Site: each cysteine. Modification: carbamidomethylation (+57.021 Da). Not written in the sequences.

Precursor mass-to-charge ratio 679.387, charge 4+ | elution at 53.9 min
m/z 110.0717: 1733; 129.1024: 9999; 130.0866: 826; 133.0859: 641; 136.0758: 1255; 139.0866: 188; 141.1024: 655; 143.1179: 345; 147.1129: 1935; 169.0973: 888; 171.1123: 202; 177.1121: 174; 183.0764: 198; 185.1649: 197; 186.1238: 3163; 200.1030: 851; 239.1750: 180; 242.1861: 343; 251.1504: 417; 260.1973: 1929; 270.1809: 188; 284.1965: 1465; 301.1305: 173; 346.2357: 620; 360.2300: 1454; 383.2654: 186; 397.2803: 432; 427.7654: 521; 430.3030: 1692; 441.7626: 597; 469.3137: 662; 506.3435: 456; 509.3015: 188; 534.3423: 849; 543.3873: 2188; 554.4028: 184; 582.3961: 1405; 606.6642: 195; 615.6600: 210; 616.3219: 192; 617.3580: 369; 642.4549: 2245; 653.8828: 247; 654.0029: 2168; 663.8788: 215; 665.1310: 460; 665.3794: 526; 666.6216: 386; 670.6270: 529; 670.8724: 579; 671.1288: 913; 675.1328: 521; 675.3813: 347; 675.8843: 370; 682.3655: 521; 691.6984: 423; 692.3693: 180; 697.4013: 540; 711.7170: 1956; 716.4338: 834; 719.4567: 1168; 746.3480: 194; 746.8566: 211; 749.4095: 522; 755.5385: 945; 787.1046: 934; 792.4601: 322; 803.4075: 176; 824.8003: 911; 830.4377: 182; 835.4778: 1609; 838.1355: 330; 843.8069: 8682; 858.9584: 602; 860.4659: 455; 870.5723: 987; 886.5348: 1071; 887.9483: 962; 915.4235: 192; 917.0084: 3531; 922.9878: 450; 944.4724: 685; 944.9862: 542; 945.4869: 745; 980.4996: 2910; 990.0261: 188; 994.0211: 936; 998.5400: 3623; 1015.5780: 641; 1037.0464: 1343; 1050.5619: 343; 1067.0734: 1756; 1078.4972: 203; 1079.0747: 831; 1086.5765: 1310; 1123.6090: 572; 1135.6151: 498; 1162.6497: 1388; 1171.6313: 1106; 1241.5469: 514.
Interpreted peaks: 147.1129 = y(1)+ +K; 260.1973 = y(2)+ +I; 430.3030 = y(4)+ +GI; 543.3873 = y(5)+ +I; 642.4549 = y(6)+ +V; 755.5385 = y(7)+ +I; 870.5723 = y(8)+ +D; 835.4778 = y(15)++; 917.0084 = y(16)++ +Y; 998.5400 = y(17)++ +Y; 1067.0734 = y(18)++ +H; 711.7170 = y(18)+++; 1123.6090 = y(19)++ +L; 749.4095 = y(19)+++; 787.1046 = y(20)+++ +I; 824.8003 = y(21)+++ +L; 843.8069 = y(22)+++ +G; 665.1310 = y(23)++++ +K; 186.1238 = b(2)+ +GK; 469.3137 = b(5)+ +GLI; 582.3961 = b(6)+ +L; 719.4567 = b(7)+ +H; 360.2300 = b(7)++; 441.7626 = b(8)++ +Y; 858.9584 = b(15)++; 922.9878 = b(16)++ +Q; 615.6600 = b(16)+++; 980.4996 = b(17)++ +D; 654.0029 = b(17)+++; 1037.0464 = b(18)++ +I; 691.6984 = b(18)+++; 1086.5765 = b(19)++ +V; 1171.6313 = b(21)++ +IG; 129.1024 = y(1)-H2O+; 130.0866 = y(1)-NH3+; 242.1861 = y(2)-H2O+; 990.0261 = y(17)-NH3++; 169.0973 = b(2)-NH3+; 554.4028 = a(6)+; 675.1328 = precursor-NH3++++; 143.1179 = int. GL-CO; 171.1123 = int. GL; 251.1504 = int. LH; 270.1809 = int. VIG; 284.1965 = int. GLI; 301.1305 = int. HY; 383.2654 = int. IVIG; 397.2803 = int. GLIL; 110.0717 = H immonium; 136.0758 = Y immonium; 665.3794 = y(23)++++ isotope; 675.3813 = precursor-NH3++++ isotope
Putative peptide: GKGLILHYYSEREGLQDIVIGIIK
Estimated probability: 99%
PTMs: none
Bond coverage: 18 of 23
Organism: Homo sapiens
Measured neutral mass: 2713.519 Da
Order not shown by the fragments: S10-L15

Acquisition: The sample analysed here came from Homo sapiens. Proteins were subjected to digestion with trypsin. Precursors were fragmented using HCD.